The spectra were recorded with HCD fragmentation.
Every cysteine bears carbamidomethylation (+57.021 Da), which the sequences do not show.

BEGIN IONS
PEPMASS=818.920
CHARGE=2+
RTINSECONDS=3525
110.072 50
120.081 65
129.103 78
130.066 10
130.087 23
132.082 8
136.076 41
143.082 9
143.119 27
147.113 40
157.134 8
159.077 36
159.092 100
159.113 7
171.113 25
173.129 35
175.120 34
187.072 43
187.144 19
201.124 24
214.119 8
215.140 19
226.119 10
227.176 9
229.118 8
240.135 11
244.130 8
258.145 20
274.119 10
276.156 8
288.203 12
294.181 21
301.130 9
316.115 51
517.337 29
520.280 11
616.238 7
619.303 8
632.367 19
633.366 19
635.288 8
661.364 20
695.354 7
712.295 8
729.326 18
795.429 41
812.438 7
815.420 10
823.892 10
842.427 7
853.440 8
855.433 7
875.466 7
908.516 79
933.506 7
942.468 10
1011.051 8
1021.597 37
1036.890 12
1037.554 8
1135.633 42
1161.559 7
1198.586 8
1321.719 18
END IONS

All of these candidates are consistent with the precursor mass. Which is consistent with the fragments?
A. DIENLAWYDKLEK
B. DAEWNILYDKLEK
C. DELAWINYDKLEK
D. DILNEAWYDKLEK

Candidate B. b and y ions matched to peaks: 6 for A, 14 for B, 5 for C and 6 for D.

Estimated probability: 0.99
Ions assigned: 159.092 W immonium | 908.516 y7+ | 129.103 y1-H2O+ | 316.115 b3+ | 187.072 b2+ | 1135.633 y9+ | 795.429 y6+ | 136.076 Y immonium | 147.113 y1+ | 1021.597 y8+ | 159.077 a2+ | 517.337 y4+ | 130.087 y1-NH3+ | 661.364 y10++ | 258.145 y2-H2O+ | 632.367 y5+ | 729.326 b6+ | 1321.719 y10+ | 520.280 int(LYDK) | 227.176 int(IL) | 301.130 int(WN) | 244.130 int(DK) | 276.156 y2+ | 712.295 b6-NH3+ | 616.238 b5+